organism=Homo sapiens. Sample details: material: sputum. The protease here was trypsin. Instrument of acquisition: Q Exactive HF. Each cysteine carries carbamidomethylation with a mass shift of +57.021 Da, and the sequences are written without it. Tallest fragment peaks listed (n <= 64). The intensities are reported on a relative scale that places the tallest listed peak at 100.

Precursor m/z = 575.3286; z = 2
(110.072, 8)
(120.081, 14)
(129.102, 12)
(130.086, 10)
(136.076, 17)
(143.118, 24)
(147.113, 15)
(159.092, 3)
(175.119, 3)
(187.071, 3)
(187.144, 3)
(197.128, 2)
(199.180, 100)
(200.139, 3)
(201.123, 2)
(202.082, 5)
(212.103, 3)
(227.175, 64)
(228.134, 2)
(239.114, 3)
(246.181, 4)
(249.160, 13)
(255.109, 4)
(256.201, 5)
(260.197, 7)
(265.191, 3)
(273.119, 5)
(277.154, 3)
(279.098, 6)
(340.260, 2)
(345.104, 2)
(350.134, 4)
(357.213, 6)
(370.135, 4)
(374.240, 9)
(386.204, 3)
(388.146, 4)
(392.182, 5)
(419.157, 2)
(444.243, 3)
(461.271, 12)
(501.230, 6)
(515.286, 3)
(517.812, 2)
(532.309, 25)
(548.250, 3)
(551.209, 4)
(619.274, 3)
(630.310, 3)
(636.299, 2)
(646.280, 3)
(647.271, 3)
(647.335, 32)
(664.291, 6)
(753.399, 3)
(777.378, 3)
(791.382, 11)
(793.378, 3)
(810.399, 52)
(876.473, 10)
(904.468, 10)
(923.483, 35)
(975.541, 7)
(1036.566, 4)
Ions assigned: 120.081 (imm F), 129.102 (y1-H2O), 130.086 (y1-NH3), 147.113 (y1), 187.071 (internal-GE), 199.180 (a2), 202.082 (internal-SGG), 227.175 (b2), 246.181 (y2), 340.260 (b3), 357.213 (y3-H2O), 793.378 (y8-NH3), 810.399 (y8), 923.483 (y9), 1036.566 (y10)
Peptide candidates: {"IIIFSSGGEVK": "very high"}
Modified residues: none; Monoisotopic mass: 1148.6441 Da; Explained intensity: 52%; Bond coverage: 5 of 10